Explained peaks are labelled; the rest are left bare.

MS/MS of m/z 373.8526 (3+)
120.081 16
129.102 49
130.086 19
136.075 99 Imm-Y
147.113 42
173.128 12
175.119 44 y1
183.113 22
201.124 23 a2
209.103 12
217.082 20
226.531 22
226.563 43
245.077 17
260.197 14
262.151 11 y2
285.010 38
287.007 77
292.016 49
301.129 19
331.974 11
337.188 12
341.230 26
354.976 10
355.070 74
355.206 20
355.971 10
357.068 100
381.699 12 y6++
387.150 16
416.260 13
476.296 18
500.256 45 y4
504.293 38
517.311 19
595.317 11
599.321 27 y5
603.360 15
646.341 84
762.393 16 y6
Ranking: {"IDEYVTHSR": 0.99}
Mods: none | Intensity explained: 23% | Source protein: S-(hydroxymethyl)glutathione dehydrogenase (FOMPIDRAFT_1022702, S8EE42) | Protein positions: 345-353 | Measured neutral mass: 1118.536 Da

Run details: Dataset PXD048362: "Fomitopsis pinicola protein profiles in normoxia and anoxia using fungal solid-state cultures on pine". Species: Fomitopsis pinicola. Protein cleavage by trypsin. Acquisition was done on Orbitrap Exploris 480.